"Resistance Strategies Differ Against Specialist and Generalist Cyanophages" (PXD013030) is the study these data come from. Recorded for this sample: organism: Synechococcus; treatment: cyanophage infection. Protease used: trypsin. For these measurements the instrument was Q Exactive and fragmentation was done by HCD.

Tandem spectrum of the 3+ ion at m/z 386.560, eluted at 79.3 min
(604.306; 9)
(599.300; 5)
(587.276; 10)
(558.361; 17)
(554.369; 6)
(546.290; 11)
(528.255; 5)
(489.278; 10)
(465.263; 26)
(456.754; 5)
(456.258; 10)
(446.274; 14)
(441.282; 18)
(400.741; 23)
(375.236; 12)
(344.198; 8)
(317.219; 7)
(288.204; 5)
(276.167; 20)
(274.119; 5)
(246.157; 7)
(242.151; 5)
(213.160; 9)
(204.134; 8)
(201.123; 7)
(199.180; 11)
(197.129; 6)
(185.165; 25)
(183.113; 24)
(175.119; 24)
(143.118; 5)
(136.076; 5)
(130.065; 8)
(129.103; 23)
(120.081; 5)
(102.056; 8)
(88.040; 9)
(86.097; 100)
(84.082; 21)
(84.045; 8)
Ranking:
#1 KLAAGLDNVTR, secure, 99%
Chemical formula: C49H88N16O16; Theoretical neutral mass: 1156.6564 Da; Cleavages seen: 6 of 10; Order not shown by the fragments: K1-G5
Marked peaks:
(604.306; 9) = y5
(599.300; 5) = unassigned
(587.276; 10) = y5-NH3
(558.361; 17) = unassigned
(554.369; 6) = b6
(546.290; 11) = unassigned
(528.255; 5) = unassigned
(489.278; 10) = y4
(465.263; 26) = unassigned
(456.754; 5) = unassigned
(456.258; 10) = unassigned
(446.274; 14) = unassigned
(441.282; 18) = b5
(400.741; 23) = unassigned
(375.236; 12) = y3
(344.198; 8) = unassigned
(317.219; 7) = unassigned
(288.204; 5) = unassigned
(276.167; 20) = y2
(274.119; 5) = unassigned
(246.157; 7) = unassigned
(242.151; 5) = int AGL
(213.160; 9) = unassigned
(204.134; 8) = unassigned
(201.123; 7) = unassigned
(199.180; 11) = unassigned
(197.129; 6) = unassigned
(185.165; 25) = unassigned
(183.113; 24) = unassigned
(175.119; 24) = y1
(143.118; 5) = unassigned
(136.076; 5) = unassigned
(130.065; 8) = unassigned
(129.103; 23) = unassigned
(120.081; 5) = unassigned
(102.056; 8) = unassigned
(88.040; 9) = Imm-D
(86.097; 100) = Imm-L/I
(84.082; 21) = Imm-K-NH3
(84.045; 8) = unassigned